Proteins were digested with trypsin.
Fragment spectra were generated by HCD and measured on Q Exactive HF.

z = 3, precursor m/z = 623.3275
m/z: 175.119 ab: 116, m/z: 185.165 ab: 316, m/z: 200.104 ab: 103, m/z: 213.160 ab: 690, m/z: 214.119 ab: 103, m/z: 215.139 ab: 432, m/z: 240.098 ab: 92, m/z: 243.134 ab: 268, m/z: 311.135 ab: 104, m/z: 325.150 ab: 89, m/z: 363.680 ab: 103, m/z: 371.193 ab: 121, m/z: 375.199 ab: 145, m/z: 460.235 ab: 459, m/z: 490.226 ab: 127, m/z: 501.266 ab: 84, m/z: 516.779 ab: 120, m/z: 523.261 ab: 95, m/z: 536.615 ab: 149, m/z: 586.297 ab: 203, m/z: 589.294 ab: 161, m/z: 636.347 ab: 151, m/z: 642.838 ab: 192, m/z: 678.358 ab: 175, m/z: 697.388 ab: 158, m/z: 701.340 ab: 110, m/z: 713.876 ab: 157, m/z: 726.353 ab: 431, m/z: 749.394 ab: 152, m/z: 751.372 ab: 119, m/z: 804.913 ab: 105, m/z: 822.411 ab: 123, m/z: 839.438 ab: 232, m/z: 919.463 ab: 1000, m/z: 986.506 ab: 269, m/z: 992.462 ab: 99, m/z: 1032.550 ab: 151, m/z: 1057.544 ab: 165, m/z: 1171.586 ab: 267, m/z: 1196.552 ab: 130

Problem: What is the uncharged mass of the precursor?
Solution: Evaluating 3 × (m/z − 1.00728) gives 1866.961 Da.

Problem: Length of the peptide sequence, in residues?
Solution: The peptide is 17 residues long.

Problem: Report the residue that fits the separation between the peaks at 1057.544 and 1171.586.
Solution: The distance between the peaks is 114.042, which fits the residue mass of asparagine (N), 114.043.

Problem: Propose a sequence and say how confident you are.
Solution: IEQAAALNAFIHVDAER 0.99

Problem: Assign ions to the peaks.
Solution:
175.119: y1
200.104: internal QA
214.119: internal AAA
215.139: a2
243.134: b2
363.680: y6^2
371.193: b3
375.199: y3
490.226: y4
586.297: y10^2
589.294: y5
642.838: y11^2
678.358: y12^2
697.388: b7
713.876: y13^2
726.353: y6
749.394: y14^2
804.913: y15-NH3^2
822.411: y7-NH3
839.438: y7
986.506: y8
1057.544: y9
1171.586: y10

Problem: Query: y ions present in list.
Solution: y1, y3, y4, y5, y6, y7, y8, y9, y10, y11, y12, y13 and y14.

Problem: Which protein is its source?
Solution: Glutamyl-tRNA(Gln) amidotransferase subunit A (gatA, Q0KFF8), residues 36 to 52.

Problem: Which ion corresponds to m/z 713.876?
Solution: At m/z 713.876 the ion is y13^2, which denotes the last 13 residues (AALNAFIHVDAER), charge 2+.